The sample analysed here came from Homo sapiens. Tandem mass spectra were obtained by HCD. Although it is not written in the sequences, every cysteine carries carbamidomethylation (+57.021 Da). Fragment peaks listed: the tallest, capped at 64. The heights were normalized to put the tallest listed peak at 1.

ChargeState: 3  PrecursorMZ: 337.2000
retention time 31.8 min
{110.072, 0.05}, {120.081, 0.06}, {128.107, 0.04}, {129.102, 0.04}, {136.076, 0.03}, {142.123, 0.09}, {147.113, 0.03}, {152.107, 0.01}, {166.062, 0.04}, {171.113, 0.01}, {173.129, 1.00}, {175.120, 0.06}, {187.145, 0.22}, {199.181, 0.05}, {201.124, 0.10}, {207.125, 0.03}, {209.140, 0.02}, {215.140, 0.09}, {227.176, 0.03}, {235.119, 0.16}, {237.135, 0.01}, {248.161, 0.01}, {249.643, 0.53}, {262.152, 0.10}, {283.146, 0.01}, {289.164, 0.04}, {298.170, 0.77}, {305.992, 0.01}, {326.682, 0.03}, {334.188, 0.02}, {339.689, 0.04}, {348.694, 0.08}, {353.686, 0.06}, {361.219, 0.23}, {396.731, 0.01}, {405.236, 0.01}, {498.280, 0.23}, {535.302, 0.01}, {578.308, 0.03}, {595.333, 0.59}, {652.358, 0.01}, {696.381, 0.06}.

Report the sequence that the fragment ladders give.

Since the precursor at m/z 337.2000 has charge 3+, its neutral mass is 1008.578 Da.

y-ion series, C-terminus onward, starting at 19.018 (water plus a proton):
y1 175.120: +156.102 = R
y2 262.152: +87.032 = S
y3 361.219: +99.067 = V
y4 498.280: +137.061 = H
y5 595.333: +97.053 = P
y6 696.381: +101.048 = T
From the end of the y ladder to the whole peptide (MH+): 313.20 = an open gap

The steps fix [313.20]TPHVSR, where a mass stands for residues that they leave open.

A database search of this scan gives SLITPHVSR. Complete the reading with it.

313.20: SLI, 313.200 by calculation
Its calculated mass is 1008.572 Da, and the precursor gives 1008.578.

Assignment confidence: very high, 99%
Assignments:
  110.072 Imm-H
  173.129 a2
  175.120 y1
  187.145 int(IT-CO)
  199.181 int(LI-CO)
  201.124 b2
  207.125 int(PH-CO)
  209.140 int(HV-CO)
  215.140 int(IT)
  227.176 int(LI)
  235.119 int(PH)
  237.135 int(HV)
  249.643 y4++
  262.152 y2
  289.164 y5-H2O++
  298.170 y5++
  334.188 int(PHV)
  339.689 y6-H2O++
  348.694 y6++
  361.219 y3
  405.236 y7++
  498.280 y4
  578.308 y5-NH3
  595.333 y5
  696.381 y6